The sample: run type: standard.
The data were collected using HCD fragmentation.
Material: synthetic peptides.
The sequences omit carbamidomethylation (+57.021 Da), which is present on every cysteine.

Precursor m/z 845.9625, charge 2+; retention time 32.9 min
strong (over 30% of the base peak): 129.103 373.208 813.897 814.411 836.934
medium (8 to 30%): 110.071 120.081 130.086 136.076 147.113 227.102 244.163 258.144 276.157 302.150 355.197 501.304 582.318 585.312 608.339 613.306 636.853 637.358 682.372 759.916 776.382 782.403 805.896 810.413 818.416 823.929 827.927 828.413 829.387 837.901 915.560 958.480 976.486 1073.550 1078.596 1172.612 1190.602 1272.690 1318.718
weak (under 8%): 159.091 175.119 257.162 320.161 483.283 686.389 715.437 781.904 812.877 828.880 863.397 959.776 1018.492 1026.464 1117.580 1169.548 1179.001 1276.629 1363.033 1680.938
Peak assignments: 147.113: y1 | 276.157: y2 | 373.208: y3 | 501.304: y4 | 715.437: y6 | 915.560: y8 | 1078.596: y9 | 608.339: y10^2+ | 1272.690: y11 | 636.853: y11^2+ | 686.389: y12^2+ | 759.916: y13^2+ | 320.161: b3 | 613.306: b6 | 776.382: b7 | 863.397: b8 | 976.486: b9 | 1190.602: b11 | 1318.718: b12 | 129.103: y1-H2O | 130.086: y1-NH3 | 258.144: y2-H2O | 355.197: y3-H2O | 302.150: b3-H2O | 958.480: b9-H2O | 1172.612: b11-H2O | 585.312: a6 | 227.102: internal PE | 110.071: immonium H | 120.081: immonium F | 136.076: immonium Y | 637.358: y11^2+ iso1
Best hit: ATFVGHYSITLKPEK
Probability correct: 99%
Mods: none; Theoretical neutral mass: 1689.9090 Da; Precursor error: +0.9 ppm; Cleavages seen: 12 of 14; Observed mass: 1689.910 Da